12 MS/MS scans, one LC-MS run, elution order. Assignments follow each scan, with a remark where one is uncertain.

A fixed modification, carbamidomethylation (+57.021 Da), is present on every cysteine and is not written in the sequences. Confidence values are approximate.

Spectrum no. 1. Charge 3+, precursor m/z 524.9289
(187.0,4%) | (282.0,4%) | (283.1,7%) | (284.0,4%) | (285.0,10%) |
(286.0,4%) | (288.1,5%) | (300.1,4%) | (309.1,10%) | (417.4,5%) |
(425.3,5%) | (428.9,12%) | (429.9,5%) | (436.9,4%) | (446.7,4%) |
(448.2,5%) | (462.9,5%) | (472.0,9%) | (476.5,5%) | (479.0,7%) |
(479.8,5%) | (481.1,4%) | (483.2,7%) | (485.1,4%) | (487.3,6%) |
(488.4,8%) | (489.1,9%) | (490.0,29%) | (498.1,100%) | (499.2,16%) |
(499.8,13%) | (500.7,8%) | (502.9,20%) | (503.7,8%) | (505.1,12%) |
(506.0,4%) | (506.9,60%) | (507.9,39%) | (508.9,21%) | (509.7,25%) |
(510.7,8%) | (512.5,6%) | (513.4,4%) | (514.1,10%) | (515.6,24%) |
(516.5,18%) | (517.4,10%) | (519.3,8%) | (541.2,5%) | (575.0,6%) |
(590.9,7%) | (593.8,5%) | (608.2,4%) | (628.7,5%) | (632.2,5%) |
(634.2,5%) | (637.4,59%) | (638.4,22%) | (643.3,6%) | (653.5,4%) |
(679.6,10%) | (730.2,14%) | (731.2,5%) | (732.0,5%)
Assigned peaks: none
Candidate: no reliable match

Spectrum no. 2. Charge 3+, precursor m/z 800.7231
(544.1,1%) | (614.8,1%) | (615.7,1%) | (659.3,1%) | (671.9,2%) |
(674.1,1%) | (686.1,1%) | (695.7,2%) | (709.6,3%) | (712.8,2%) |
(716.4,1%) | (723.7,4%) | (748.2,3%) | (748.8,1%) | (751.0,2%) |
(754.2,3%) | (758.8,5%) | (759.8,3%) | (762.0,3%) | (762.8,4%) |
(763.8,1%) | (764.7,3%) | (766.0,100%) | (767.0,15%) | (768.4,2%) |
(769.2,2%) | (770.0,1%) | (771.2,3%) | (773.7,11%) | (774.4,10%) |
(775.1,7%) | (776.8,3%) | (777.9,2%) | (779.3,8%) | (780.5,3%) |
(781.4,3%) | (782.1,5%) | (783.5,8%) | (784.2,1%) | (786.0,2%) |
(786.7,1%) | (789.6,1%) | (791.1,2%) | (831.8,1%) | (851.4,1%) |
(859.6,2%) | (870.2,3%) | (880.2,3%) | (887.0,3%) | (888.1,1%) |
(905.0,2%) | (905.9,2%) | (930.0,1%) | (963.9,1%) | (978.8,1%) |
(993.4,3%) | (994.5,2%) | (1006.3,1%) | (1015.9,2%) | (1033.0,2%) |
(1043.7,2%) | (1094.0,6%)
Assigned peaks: none
Candidate: no peptide assigned

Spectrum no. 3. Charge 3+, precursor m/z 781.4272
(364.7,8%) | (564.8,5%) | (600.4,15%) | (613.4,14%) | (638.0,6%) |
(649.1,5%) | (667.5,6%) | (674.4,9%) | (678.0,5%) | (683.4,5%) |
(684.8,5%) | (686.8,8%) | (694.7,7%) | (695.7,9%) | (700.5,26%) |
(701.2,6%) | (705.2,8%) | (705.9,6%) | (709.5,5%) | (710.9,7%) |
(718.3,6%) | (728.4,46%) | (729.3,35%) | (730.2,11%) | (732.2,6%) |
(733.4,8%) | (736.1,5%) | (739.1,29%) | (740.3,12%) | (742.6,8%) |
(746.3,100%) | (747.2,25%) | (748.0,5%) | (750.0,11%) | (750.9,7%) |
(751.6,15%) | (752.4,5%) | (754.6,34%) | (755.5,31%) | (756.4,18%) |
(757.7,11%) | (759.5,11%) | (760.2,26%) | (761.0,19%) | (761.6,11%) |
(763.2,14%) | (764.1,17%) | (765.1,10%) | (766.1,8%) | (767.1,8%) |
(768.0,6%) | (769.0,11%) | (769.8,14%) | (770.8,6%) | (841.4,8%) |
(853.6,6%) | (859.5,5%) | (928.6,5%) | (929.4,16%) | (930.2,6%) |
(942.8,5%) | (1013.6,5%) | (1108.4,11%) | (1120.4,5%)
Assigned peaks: 859.5 = y7; 742.6 = b14^2+; 841.4 = y7-H2O; 613.4 = b6-NH3
Candidate: SKVPAFVRMIAPEGSLVFHEK [probable]

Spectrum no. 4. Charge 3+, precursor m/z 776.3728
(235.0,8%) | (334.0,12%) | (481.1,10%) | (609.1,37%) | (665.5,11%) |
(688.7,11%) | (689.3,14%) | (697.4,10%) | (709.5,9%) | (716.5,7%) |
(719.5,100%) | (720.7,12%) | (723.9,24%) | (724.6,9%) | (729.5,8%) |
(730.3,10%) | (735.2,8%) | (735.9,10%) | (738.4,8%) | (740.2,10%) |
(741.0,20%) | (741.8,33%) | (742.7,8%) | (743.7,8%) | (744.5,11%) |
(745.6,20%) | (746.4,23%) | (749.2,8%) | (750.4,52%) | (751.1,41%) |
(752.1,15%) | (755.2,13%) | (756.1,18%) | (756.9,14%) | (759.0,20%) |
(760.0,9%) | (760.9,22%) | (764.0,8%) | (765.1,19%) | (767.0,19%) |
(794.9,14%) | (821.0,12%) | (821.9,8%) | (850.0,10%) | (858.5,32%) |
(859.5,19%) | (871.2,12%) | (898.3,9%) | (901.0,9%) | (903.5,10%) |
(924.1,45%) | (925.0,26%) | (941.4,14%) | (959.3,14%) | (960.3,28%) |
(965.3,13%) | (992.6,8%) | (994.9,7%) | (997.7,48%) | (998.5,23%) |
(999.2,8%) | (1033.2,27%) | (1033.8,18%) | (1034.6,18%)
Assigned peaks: 609.1 = y10^2+; 730.3 = y12^2+; 858.5 = y14^2+; 924.1 = y15^2+; 997.7 = y16^2+; 1033.2 = y17^2+; 334.0 = b3; 740.2 = b6; 235.0 = a2
Candidate: DFAFMQENQPTWKDITDLK [probable]

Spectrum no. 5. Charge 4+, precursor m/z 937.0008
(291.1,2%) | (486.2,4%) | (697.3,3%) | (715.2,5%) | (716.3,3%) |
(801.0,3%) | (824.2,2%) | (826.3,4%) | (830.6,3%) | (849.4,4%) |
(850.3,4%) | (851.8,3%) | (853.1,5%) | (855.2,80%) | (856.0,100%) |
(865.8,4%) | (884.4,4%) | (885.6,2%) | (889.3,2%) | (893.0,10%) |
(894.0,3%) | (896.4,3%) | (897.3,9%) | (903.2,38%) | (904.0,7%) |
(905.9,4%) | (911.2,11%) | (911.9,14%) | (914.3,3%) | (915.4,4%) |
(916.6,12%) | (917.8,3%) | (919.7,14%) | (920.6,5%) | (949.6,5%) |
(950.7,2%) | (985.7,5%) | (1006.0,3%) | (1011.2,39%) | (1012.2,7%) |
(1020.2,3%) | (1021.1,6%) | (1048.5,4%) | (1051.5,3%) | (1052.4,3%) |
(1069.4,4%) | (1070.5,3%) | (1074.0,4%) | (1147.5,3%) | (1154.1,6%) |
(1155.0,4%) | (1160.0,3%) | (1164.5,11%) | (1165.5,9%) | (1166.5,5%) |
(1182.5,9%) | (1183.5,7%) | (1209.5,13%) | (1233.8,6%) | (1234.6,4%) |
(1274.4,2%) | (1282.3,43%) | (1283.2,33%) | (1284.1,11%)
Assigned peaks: 949.6 = y17^2+; 1233.8 = y23^2+; 1282.3 = y24^2+; 855.2 = y24^3+; 893.0 = y25^3+; 1011.2 = y28^3+; 715.2 = b7; 1069.4 = b10; 1182.5 = b11; 916.6 = y8-NH3; 697.3 = b7-H2O; 1051.5 = b10-H2O; 1164.5 = b11-H2O; 917.8 = y8-NH3 isotope; 1070.5 = b10 isotope; 1165.5 = b11-H2O isotope; 1183.5 = b11 isotope
Candidate: WVAGSTLPAWIPPSELAAANLSVDTTYRPHIPVSK [probable]

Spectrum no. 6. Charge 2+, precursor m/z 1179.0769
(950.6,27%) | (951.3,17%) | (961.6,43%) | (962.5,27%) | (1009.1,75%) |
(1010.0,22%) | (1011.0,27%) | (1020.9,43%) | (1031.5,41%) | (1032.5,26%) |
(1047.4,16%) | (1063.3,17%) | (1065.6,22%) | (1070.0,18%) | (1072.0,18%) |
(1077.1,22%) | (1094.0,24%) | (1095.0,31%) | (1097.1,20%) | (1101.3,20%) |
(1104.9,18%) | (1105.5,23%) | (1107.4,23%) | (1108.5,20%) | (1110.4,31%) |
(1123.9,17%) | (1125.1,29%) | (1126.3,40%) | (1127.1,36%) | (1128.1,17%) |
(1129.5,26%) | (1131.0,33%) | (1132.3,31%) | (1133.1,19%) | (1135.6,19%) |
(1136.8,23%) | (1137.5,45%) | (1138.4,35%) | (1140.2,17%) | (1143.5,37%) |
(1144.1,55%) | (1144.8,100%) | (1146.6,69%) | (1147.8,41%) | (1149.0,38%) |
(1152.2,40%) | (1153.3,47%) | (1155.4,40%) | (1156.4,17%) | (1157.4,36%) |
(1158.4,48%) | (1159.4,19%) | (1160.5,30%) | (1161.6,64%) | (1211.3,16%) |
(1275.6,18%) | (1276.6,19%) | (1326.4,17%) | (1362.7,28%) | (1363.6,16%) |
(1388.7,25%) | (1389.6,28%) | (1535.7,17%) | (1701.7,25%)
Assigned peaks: 1031.5 = y9; 1146.6 = y10; 1275.6 = y11; 1388.7 = y12; 1535.7 = y13; 1211.3 = b11; 951.3 = b9-H2O; 1032.5 = y9 isotope; 1147.8 = y10 isotope
Candidate: TTSSETNTFLEDPEFADIVLK [probable]

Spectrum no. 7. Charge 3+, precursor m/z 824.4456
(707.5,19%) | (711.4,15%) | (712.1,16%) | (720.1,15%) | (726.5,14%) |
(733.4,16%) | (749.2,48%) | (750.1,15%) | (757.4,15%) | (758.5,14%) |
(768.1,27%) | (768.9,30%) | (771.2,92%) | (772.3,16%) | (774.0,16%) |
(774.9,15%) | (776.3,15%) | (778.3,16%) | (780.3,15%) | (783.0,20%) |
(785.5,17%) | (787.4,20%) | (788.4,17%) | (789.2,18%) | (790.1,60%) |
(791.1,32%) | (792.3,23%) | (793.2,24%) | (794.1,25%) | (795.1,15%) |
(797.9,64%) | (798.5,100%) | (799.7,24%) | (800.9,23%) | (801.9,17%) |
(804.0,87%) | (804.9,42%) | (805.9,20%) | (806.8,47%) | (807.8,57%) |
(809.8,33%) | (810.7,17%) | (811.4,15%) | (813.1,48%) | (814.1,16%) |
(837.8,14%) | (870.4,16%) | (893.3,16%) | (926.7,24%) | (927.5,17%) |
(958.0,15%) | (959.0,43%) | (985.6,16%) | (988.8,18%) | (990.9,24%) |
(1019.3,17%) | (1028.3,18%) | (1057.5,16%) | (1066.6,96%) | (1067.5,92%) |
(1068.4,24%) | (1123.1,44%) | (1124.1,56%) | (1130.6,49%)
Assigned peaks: 733.4 = y7; 893.3 = y8; 1066.6 = y18^2+; 1123.1 = y19^2+; 749.2 = y19^3+; 790.1 = b13^2+; 926.7 = b15^2+
Candidate: LILPLIFRELELQCLDGDDAK [probable]

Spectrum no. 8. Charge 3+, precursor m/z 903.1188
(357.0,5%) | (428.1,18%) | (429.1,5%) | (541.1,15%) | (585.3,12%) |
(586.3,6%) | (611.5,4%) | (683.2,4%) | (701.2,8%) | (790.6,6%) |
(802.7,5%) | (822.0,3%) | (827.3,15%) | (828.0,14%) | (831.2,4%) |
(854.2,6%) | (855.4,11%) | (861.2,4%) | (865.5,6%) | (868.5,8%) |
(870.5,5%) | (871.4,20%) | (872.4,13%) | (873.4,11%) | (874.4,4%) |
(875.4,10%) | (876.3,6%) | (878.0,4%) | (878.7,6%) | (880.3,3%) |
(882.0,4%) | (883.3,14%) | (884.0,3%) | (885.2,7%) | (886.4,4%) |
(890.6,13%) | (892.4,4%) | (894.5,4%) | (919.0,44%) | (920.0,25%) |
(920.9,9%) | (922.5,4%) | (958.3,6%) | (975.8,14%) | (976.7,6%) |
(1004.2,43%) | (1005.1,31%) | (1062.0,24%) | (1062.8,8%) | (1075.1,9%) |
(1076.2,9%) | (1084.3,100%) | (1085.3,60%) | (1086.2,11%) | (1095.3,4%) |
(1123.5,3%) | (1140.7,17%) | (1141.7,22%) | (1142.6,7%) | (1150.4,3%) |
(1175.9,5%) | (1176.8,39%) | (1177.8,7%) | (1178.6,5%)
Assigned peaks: 875.4 = y15^2+; 919.0 = y16^2+; 975.8 = y17^2+; 1004.2 = y18^2+; 1084.3 = y19^2+; 1140.7 = y20^2+; 1175.9 = y21^2+; 827.3 = y22^3+; 357.0 = b3; 428.1 = b4; 541.1 = b5; 701.2 = b6; 871.4 = b8; 958.3 = b9; 1075.1 = y19-H2O^2+; 683.2 = b6-H2O; 429.1 = b4 isotope; 872.4 = b8 isotope
Candidate: DLQAICGLSCDELSSMVLELKGLR [probable]

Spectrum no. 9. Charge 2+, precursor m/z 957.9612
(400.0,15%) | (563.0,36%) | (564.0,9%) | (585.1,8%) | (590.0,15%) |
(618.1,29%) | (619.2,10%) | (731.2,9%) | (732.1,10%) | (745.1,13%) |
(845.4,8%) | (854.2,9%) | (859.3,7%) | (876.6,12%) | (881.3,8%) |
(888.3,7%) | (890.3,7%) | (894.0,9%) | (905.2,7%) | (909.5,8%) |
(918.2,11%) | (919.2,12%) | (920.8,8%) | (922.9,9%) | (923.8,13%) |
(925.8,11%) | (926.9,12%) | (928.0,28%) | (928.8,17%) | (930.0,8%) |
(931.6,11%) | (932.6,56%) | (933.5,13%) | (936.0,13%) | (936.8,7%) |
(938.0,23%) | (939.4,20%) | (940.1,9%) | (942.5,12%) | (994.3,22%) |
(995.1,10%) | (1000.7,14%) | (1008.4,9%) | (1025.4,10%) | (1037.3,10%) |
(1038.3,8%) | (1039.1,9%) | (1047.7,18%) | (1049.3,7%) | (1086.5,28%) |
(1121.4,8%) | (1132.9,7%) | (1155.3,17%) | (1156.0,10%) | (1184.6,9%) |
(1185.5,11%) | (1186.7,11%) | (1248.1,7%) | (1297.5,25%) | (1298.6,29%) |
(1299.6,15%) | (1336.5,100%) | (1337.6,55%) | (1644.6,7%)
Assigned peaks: none
Candidate: unidentified

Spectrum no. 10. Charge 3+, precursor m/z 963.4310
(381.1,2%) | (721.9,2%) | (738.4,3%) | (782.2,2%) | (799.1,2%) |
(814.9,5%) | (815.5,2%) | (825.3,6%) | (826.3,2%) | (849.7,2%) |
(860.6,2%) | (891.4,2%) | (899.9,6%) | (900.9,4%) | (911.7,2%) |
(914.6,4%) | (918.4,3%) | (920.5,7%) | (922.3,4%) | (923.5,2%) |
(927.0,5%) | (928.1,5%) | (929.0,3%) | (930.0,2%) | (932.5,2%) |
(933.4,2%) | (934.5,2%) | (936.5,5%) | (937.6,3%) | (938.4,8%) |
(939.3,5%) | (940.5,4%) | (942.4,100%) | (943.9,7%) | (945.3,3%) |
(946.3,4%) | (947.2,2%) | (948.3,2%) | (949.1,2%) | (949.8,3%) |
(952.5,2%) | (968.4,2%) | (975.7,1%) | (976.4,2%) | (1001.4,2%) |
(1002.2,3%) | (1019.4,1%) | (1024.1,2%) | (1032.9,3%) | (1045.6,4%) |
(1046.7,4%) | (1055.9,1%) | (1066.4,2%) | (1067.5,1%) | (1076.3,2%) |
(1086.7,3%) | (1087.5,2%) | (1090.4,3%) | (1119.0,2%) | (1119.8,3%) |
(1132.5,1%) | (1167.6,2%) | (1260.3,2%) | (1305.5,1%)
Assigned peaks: 738.4 = y6; 825.3 = y7; 938.4 = y8; 721.9 = y13^2+; 814.9 = y14^2+; 899.9 = y16^2+; 1045.6 = y18^2+; 1090.4 = b9; 1260.3 = b11; 940.5 = b16^2+; 945.3 = b8-NH3; 826.3 = y7 isotope; 939.3 = y8 isotope
Candidate: STDYANFYQGLWDCTGALSDELSFK [probable]

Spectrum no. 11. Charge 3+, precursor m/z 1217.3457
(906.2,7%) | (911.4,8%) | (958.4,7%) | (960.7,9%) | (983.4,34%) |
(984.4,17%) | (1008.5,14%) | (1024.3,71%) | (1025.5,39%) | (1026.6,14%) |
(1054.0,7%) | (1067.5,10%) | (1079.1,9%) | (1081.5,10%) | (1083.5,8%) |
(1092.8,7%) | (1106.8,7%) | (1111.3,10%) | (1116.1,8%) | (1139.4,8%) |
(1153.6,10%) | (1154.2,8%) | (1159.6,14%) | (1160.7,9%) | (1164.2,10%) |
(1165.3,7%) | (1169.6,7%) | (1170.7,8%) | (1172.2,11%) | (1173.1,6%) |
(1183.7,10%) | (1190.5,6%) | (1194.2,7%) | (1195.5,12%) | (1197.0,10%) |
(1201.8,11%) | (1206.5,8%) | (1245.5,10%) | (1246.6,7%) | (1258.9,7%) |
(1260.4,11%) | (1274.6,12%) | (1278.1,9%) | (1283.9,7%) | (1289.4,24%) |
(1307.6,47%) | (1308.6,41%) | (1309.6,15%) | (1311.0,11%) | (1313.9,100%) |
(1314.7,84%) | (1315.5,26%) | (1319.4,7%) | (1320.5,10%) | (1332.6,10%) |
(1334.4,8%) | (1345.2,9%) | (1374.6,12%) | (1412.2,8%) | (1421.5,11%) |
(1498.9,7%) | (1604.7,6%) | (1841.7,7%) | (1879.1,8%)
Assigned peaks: 911.4 = y8; 1008.5 = y9; 1307.6 = y12; 1879.1 = y17; 1067.5 = y20^2+; 1111.3 = y21^2+; 1159.6 = y22^2+; 1313.9 = y25^2+; 1332.6 = b12; 1172.2 = b22^2+; 1190.5 = a11; 1024.3 = b9 or y19^2+; 1308.6 = y12 isotope
Candidate: LLPM[Oxidation]AIQIQPPNPSSPAPTLFLPSDPPLAWLLAK [uncertain]

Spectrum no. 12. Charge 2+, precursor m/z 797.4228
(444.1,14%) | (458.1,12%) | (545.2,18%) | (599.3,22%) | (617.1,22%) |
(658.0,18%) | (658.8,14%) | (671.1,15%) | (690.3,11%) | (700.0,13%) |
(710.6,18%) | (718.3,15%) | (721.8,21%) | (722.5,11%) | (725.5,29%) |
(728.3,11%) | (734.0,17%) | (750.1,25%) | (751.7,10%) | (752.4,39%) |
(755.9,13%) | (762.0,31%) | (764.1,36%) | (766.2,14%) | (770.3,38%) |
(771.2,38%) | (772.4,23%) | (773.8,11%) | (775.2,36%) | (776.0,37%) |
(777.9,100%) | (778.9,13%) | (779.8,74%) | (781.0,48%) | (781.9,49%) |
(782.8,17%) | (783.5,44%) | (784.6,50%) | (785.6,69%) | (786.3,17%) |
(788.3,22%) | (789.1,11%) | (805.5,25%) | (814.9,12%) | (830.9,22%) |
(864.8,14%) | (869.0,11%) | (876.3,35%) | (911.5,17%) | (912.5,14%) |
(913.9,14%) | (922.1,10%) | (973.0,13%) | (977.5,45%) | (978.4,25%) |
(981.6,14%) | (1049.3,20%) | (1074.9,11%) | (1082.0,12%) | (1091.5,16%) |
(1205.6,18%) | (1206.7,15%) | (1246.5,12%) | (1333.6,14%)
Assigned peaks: none
Candidate: not identified

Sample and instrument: The protease used was trypsin. MS2 fragmentation method: CID. Expect fragment mass errors of up to 0.5 m/z.